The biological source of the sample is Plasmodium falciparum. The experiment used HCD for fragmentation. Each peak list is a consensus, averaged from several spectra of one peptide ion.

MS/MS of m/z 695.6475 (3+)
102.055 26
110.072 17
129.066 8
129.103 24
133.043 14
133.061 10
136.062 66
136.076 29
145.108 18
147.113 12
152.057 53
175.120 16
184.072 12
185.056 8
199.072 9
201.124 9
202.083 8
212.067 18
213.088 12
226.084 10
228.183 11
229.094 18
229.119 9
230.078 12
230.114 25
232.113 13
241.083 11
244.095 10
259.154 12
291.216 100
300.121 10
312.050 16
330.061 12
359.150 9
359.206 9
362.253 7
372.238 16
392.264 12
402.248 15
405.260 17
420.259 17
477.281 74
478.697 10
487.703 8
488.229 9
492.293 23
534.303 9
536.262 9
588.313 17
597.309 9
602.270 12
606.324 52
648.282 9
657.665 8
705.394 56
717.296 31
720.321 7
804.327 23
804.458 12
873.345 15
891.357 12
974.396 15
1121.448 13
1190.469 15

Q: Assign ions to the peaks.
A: y1 +K[iTRAQ4plex] = 291.216, y2 +E = 420.259, y3 +G = 477.281, y4 +E = 606.324, y5 +V = 705.394, y6 +V = 804.458, b3 +[iTRAQ4plex]-DNN = 488.229, b4 +N = 602.270, b5 +D = 717.296, b6 +S = 804.327, b7 +S = 891.357, b9 +TE = 1121.448, y2-H2O = 402.248, y4-H2O = 588.313, b7-H2O = 873.345, b8-H2O = 974.396, imm(E) = 102.055, imm(C(cam)) = 133.043, whole tag = 145.108

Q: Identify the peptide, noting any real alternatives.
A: [iTRAQ4plex]-DNNNDSSTEC[Carbamidomethyl]VVEGEK[iTRAQ4plex] 99%

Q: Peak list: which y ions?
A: y1, y2, y3, y4, y5 and y6.

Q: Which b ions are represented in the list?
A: b3, b4, b5, b6, b7 and b9.

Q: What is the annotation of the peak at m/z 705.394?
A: Identity of m/z 705.394: y5 - the last 5 residues (VEGEK), charge 1+.